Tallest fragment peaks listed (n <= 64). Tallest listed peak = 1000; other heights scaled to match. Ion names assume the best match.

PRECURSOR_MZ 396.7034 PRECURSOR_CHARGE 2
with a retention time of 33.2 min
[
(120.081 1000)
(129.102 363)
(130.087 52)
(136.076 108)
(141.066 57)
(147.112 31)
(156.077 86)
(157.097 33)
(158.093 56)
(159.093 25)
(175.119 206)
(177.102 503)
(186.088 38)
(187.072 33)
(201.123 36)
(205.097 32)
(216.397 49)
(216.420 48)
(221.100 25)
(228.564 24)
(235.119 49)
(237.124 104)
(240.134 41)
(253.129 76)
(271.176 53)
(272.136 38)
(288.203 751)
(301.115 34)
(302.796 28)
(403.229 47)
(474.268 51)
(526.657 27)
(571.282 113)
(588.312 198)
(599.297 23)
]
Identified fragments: 175.119 [y1 +R] | 288.203 [y2 +L] | 403.229 [y3 +D] | 474.268 [y4 +A] | 588.312 [y5 +N] | 205.097 [b2 +GF] | 158.093 [y1-NH3] | 271.176 [y2-NH3] | 571.282 [y5-NH3] | 177.102 [a2] | 186.088 [internal-NA] | 187.072 [internal-AD] | 301.115 [internal-NAD] | 120.081 [F immonium]
Top candidate: GFNADLR (0.99)
PTMs: none | Share of listed intensity explained: 70% | Bond coverage: 5 of 6 | Observed mass: 791.392 Da | Peptide ends: one end was not made by the enzyme | Residues whose order the peaks leave open: G1-F2

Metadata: Sample details: material: conidial surface peptides (trypsin shaving); medium: potato dextrose agar. For digestion, trypsin was used. Note that the instrument was Q Exactive HF.